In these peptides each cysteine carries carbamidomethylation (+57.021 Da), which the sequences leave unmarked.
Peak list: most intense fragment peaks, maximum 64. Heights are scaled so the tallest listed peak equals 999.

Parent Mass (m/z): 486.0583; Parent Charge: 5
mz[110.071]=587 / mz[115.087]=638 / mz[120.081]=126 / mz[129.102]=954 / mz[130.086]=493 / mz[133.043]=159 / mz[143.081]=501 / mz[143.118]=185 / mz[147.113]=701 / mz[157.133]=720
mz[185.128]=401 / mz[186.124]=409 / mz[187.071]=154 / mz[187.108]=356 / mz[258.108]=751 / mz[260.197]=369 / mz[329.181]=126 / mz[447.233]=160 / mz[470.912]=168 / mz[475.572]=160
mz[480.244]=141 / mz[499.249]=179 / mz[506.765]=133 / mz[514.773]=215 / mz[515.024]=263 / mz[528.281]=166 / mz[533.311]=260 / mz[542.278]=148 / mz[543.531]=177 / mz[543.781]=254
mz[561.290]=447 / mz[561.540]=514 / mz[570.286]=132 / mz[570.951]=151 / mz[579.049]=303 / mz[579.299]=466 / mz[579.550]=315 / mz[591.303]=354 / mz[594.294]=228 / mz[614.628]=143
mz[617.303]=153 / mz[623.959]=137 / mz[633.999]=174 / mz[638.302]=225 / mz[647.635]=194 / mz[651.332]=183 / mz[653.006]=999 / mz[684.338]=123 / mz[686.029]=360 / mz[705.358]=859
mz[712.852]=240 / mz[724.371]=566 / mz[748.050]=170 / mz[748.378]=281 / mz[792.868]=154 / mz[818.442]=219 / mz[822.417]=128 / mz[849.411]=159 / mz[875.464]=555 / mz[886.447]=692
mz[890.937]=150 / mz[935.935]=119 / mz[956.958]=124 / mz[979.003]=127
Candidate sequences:
* LAADVGKGAAQREFHGLGDCIIK (confidence 0.99)
Elemental formula: C105H172N32O32S; Calculated mass: 2425.2536 Da; Precursor mass error: +0.6 ppm; Explained intensity: 64%; Source protein: ADP/ATP translocase 1 (SLC25A4, P12235); Neutral mass: 2425.255 Da; Residues the ladder does not order: L1-A2, G8-A9, A10-F14, G18-D19, C20-I21
Annotation:
653.006: y18 3+
129.102: y1-H2O
705.358: y6
258.108: int AAD
157.133: a2
147.113: y1
886.447: y16 2+
115.087: int AA-CO
110.071: imm. H
724.371: y20 3+
875.464: y8
143.081: int AA
130.086: y1-NH3
186.124: int GK
185.128: b2
260.197: y2
686.029: y19 3+
591.303: y16 3+
748.378: y21 3+ M+1
533.311: y4
818.442: y7
633.999: y17 3+
748.050: y21 3+
133.043: imm. C(cam)
187.071: int AD
506.765: y9 2+
822.417: y14 2+
979.003: y18 2+
120.081: imm. F

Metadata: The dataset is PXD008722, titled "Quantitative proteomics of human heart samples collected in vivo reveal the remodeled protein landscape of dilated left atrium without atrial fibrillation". Sample from Homo sapiens. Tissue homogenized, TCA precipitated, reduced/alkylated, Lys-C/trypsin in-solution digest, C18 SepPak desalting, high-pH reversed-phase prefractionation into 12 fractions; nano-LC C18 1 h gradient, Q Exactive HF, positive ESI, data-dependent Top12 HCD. The protein sample was treated with trypsin for digestion. Note that fragmentation was by HCD.